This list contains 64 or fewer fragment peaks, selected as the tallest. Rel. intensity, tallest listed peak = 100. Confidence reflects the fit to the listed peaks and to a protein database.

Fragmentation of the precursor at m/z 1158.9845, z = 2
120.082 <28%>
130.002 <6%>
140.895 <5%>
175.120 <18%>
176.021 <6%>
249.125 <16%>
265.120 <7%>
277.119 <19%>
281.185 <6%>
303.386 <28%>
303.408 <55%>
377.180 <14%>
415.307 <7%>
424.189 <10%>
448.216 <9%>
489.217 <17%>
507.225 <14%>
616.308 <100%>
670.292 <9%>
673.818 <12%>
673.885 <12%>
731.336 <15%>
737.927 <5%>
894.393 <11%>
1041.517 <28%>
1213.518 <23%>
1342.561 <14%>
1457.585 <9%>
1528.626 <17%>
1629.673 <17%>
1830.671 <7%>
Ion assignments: 175.120: y1 +R, 377.180: y3 +SD, 448.216: y4 +A, 616.308: y6 +PA, 731.336: y7 +D, 894.393: y8 +Y, 1213.518: y11 +GDF, 1342.561: y12 +E, 1457.585: y13 +D, 1528.626: y14 +A, 1629.673: y15 +T, 277.119: b2 +EF, 424.189: b3 +F, 507.225: b4-H2O, 670.292: b5-H2O, 249.125: a2, 265.120: internal TY, 120.082: immonium F
Top candidate: EFFTYTADEGDFYDPAASDR
Estimated probability: 0.99
Lower-ranked matches: -
Modifications: none; Formula: C104H137N23O38; Precursor mass error: +2.1 ppm; Matched intensity: 64%; Cleavages seen: 13 of 19; Taxon: Drosophila melanogaster; Order not fixed by the main ion series: E1-F2, T4-Y5, G10-F12, P15-A16, S18-D19

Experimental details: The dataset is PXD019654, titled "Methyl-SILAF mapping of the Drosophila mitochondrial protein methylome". Sampled organism(s): Drosophila melanogaster. The proteins were cleaved with trypsin. Fragment ions were generated by HCD.